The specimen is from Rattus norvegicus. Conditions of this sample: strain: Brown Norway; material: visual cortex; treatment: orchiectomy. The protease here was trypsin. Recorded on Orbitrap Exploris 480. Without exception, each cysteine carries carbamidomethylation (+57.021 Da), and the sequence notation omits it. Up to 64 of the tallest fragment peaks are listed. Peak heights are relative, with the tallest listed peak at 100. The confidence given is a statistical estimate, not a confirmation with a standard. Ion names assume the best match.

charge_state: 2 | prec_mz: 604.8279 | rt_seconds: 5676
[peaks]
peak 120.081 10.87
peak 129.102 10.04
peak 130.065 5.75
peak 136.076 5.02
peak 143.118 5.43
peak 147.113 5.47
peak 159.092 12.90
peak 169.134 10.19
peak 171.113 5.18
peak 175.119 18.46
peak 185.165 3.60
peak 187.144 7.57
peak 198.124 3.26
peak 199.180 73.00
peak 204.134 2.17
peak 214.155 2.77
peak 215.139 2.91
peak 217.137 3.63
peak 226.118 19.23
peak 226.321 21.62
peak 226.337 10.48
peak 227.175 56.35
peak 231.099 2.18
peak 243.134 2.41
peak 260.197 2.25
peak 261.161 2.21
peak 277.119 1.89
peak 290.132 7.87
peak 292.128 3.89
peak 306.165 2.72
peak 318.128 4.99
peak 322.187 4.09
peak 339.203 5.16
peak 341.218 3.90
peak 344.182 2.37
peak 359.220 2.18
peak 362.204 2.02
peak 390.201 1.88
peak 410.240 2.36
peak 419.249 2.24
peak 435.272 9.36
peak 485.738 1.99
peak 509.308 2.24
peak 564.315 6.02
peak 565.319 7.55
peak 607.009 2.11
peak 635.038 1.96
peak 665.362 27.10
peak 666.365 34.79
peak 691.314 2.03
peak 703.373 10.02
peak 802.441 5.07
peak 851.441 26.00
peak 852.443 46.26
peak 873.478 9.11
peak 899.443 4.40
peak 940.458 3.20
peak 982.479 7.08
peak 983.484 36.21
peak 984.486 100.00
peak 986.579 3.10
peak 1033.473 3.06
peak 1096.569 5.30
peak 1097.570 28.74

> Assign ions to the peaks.
175.119 y1; 322.187 y2; 435.272 y3; 564.315 y4; 665.362 y5; 851.441 y6; 982.479 y7; 227.175 b2; 199.180 a2; 344.182 int. TEL; 390.201 int. ELF; 120.081 immonium F; 159.092 immonium W

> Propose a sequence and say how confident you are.
ILMWTELFR
P(correct): 99%

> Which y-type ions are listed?
y1, y2, y3, y4, y5, y6 and y7.

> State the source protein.
NADH dehydrogenase [ubiquinone] iron-sulfur protein 8, mitochondrial (Ndufs8, A0A8I6AL00), residues 87 to 95.

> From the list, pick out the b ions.
b2.